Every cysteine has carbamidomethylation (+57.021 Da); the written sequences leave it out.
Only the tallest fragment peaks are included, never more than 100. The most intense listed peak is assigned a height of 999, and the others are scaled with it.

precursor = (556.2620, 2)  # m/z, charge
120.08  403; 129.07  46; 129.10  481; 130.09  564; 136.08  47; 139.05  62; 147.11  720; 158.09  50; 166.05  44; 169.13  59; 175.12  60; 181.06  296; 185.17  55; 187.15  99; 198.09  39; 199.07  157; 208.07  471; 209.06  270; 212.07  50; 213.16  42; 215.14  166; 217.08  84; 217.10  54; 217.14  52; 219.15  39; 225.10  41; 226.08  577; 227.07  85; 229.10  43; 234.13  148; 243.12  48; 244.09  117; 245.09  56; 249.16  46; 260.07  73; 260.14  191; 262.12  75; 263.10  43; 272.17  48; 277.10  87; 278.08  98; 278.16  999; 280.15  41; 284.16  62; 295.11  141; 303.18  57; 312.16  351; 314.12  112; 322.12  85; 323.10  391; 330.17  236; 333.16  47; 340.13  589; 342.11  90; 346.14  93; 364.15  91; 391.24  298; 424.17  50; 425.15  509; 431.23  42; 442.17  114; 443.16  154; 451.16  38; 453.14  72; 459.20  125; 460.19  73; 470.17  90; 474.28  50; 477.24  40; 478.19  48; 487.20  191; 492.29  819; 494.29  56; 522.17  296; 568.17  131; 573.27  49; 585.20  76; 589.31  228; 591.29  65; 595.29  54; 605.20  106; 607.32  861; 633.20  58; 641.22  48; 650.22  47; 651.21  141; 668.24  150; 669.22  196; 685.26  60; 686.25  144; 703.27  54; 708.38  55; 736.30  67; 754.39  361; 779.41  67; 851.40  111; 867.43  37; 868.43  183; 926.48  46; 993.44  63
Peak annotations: y1 +K = 147.11; y2 +M = 278.16; y3 +L = 391.24; y4 +T = 492.29; y5 +D = 607.32; y6 +F = 754.39; y7 +N = 868.43; b2 +EN = 244.09; y1-H2O = 129.10; y1-NH3 = 130.09; y2-H2O = 260.14; y4-H2O = 474.28; y5-H2O = 589.31; y7-NH3 = 851.40; b2-H2O = 226.08; b2-NH3 = 227.07; b3-H2O = 340.13; b4-H2O = 487.20; b6-H2O = 703.27; TL-CO internal = 187.15; DT-H2O internal = 199.07; TL internal = 215.14; DT internal = 217.08; NN internal = 229.10; NF-CO internal = 234.13; NF internal = 262.12; FD internal = 263.10; DTL-H2O internal = 312.16; DTL internal = 330.17; FDT-H2O internal = 346.14; FDT internal = 364.15; Imm-F = 120.08
Top candidate: ENNFDTLMK
Probability: 99%
Modifications: none
Theoretical neutral mass: 1110.5016 Da
Mass error: +7.1 ppm
Intensity explained: 59%
Protein: Tectonic-1 (TCTN1, Q2MV58)
Taxon: Homo sapiens
Neutral mass: 1110.509 Da

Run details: Species of origin: Homo sapiens. Fragmented by HCD.